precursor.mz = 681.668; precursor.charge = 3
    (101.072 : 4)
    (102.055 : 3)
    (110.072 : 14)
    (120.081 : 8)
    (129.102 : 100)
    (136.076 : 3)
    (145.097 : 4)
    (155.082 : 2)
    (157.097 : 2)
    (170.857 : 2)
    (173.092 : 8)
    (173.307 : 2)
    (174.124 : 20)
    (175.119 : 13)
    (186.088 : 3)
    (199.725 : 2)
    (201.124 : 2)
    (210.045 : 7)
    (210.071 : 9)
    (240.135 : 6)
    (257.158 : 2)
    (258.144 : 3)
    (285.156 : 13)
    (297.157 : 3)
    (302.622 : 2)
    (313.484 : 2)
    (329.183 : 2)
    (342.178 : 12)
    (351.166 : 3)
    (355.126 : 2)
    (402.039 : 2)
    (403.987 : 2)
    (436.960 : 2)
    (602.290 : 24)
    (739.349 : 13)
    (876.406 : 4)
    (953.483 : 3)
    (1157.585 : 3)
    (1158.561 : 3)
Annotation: 175.119 is y1, 602.290 is y5, 739.349 is y6, 953.483 is y8, 157.097 is b1, 285.156 is b2, 342.178 is b3, 129.102 is a1, 145.097 is internal TA-CO, 155.082 is internal TA-H2O, 173.092 is internal TA, 186.088 is internal QG, 201.124 is internal VT, 240.135 is internal GVT-H2O, 258.144 is internal GVT, 329.183 is internal GVTA, 101.072 is Q immonium, 102.055 is E immonium, 110.072 is H immonium, 120.081 is F immonium
Leading candidate: [+57.0215]-VQGVTAESGGFTIHPNTDR
How sure: tentative
Measured neutral mass: 2041.982 Da

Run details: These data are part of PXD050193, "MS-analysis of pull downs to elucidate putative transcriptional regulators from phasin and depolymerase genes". The sample derives from Cupriavidus necator H16. The sample: strain: Re2058/pCB113 (derived from H16); material: promoter pull-down eluate from crude protein extract; medium: mineral salts medium with canola oil and urea; treatment: promoter DNA pull-down. Protease for the digest: trypsin. Tandem mass spectra were obtained on Q Exactive HF. Peaks come from MaxQuant's processed lists, in which most multiply charged fragments are given as 1+.